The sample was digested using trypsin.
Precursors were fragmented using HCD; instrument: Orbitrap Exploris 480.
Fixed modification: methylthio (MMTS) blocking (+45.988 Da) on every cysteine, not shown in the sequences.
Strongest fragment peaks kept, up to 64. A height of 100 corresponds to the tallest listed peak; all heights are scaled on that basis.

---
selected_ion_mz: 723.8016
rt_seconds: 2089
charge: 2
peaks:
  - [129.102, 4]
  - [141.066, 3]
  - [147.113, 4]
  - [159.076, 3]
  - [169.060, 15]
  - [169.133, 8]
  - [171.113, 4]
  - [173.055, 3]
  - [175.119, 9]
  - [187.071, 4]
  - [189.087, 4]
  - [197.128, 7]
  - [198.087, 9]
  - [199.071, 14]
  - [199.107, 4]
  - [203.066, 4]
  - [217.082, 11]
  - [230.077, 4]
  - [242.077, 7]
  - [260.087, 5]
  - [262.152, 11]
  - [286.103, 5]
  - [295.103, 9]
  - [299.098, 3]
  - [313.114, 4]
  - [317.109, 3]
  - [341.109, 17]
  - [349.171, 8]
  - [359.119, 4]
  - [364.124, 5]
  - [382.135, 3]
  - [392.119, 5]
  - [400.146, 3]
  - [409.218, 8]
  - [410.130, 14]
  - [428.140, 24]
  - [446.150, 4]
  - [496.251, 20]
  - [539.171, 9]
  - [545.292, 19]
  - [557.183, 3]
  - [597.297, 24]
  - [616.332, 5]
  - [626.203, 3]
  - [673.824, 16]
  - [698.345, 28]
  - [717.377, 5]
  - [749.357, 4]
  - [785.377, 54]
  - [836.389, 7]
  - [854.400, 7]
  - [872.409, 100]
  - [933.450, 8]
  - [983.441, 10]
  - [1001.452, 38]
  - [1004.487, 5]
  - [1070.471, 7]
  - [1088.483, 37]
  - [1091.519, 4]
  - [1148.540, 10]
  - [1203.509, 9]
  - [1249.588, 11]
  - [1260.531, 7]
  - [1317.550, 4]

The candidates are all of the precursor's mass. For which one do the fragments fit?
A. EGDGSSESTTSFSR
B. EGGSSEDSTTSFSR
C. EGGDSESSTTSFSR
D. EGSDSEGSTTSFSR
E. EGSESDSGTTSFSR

C - EGGDSESSTTSFSR. Matched ions (b and y): 14 for A, 11 for B, 16 for C, 10 for D and 9 for E.

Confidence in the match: 99%
What each peak is:
- y1 +R, 175.12
- y2 +S, 262.15
- y3 +F, 409.22
- y4 +S, 496.25
- y5 +T, 597.30
- y6 +T, 698.35
- y7 +S, 785.38
- y8 +S, 872.41
- y9 +E, 1001.45
- y10 +S, 1088.48
- y11 +D, 1203.51
- y12 +G, 1260.53
- y13 +G, 1317.55
- b2 +EG, 187.07
- b4 +GD, 359.12
- b5 +S, 446.15
- y8-H2O, 854.40
- y9-H2O, 983.44
- y10-H2O, 1070.47
- b2-H2O, 169.06
- b4-H2O, 341.11
- b5-H2O, 428.14
- b6-H2O, 557.18
- a2, 159.08
- int. GD, 173.06
- int. ST, 189.09
- int. SE-H2O, 199.07
- int. DS, 203.07
- int. SE, 217.08
- int. GGD, 230.08
- int. GDS-H2O, 242.08
- int. GDS, 260.09
- int. GGDS, 317.11